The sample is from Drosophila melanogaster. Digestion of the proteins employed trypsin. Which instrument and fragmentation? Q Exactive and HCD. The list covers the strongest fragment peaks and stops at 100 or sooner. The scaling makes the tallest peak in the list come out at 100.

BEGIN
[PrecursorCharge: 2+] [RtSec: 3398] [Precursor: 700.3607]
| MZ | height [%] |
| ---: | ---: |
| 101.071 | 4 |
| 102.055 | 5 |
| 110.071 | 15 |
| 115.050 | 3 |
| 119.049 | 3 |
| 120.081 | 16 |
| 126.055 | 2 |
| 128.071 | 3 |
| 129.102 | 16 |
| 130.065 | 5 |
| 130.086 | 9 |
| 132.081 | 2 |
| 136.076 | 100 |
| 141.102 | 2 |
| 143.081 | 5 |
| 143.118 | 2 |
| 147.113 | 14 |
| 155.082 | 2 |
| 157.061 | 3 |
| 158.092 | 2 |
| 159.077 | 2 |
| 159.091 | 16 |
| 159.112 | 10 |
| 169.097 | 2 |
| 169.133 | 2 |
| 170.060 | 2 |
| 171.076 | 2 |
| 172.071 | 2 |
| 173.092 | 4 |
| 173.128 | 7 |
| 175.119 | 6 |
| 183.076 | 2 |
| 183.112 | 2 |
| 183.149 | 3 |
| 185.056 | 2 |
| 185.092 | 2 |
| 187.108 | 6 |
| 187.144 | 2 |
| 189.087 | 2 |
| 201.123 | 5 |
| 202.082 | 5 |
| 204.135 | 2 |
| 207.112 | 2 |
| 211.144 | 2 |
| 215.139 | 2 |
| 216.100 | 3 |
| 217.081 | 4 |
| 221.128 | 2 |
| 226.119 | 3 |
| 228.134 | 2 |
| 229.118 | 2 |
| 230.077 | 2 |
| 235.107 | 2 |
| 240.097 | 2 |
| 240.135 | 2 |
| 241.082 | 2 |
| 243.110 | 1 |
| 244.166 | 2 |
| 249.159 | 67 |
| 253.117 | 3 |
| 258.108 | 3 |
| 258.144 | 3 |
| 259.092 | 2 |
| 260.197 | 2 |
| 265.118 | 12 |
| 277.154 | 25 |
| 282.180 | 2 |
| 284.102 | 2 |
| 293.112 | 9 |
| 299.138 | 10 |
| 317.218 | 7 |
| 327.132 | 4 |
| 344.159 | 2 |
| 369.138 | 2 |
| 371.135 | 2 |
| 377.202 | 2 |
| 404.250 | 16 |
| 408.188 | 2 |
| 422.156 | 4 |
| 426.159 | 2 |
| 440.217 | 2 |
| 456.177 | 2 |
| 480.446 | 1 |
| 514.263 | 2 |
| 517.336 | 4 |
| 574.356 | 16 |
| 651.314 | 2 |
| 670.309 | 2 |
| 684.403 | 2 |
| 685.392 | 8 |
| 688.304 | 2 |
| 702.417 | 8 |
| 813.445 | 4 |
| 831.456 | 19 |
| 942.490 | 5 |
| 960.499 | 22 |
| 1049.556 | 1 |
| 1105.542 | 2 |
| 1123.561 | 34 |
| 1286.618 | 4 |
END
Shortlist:
#1 LYYEEQGLSGLK, secure
Modified residues: none | Formula: C64H98N14O21 | Calculated mass: 1398.7031 Da | Precursor mass error: +2.7 ppm | Explained intensity: 70% | Backbone bonds with an ion: 11 of 11 | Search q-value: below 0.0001 | Taxon: Drosophila melanogaster | Order not shown by the fragments: none
Peaks accounted for: y1 = 147.113 | y2 = 260.197 | y3 = 317.218 | y4 = 404.250 | y5 = 517.336 | y6 = 574.356 | y7 = 702.417 | y8 = 831.456 | y9 = 960.499 | y10 = 1123.561 | y11 = 1286.618 | b2 = 277.154 | b3 = 440.217 | y1-H2O = 129.102 | y1-NH3 = 130.086 | y7-H2O = 684.403 | y7-NH3 = 685.392 | y8-H2O = 813.445 | y9-H2O = 942.490 | y10-H2O = 1105.542 | a2 = 249.159 | int LS-CO = 173.128 | int LS-H2O = 183.112 | int LS = 201.123 | int EQ-H2O = 240.097 | int GLS-H2O = 240.135 | int EE-H2O = 241.082 | int EQ = 258.108 | int GLS = 258.144 | int EE = 259.092 | int YE-CO = 265.118 | int YE = 293.112 | int YY-CO = 299.138 | int YY = 327.132 | int YEE = 422.156 | int YYE = 456.177 | imm. Q = 101.071 | imm. E = 102.055 | imm. Y = 136.076